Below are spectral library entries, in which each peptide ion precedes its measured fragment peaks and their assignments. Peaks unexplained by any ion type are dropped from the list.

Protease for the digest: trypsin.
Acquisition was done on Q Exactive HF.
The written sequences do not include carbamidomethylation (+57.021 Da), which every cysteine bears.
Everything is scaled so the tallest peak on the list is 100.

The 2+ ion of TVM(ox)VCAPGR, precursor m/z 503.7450
173.1278 [100] a2; 175.1181 [9] y1; 201.1223 [30] b2; 219.1150 [57] internal VM(ox)-CO; 247.1097 [24] internal VM(ox); 329.1916 [25] y3
348.1567 [19] b3; 371.6850 [21] y7-CH4SO²⁺; 400.2294 [25] y4; 403.6832 [15] y7²⁺; 560.2587 [83] y5; 659.3258 [61] y6
742.3632 [60] y7-CH4SO; 806.3619 [64] y7
ID confidence: 0.99